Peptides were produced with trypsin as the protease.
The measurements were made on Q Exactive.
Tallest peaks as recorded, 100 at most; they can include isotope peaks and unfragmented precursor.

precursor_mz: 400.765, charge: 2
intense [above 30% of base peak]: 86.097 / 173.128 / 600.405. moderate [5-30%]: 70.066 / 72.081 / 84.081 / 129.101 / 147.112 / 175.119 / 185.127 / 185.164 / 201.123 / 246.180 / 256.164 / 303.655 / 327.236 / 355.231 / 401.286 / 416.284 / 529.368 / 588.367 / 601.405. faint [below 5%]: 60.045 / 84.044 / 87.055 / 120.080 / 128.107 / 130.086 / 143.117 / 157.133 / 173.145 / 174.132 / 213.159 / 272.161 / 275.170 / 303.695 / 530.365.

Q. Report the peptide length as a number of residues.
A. Its length is 8 residues.

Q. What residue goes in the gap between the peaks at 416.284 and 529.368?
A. Here the gap is 113.084, a match for leucine or isoleucine (L/I) with its residue mass of 113.084.

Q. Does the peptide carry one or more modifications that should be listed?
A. No, nothing to report.

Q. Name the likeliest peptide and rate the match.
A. SIALAVVK (very strong)

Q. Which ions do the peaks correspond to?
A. 60.045: a1, 72.081: immonium V, 84.081: immonium K-NH3, 86.097: immonium L/I, 129.101: y1-H2O, 130.086: y1-NH3, 147.112: y1, 157.133: internal IA-CO, 173.128: a2, 174.132: a2 iso1, 185.127: internal IA, 201.123: b2, 246.180: y2, 256.164: internal ALA, 272.161: b3, 327.236: y3-H2O, 355.231: internal ALAV, 416.284: y4, 529.368: y5, 600.405: y6, 601.405: y6 iso1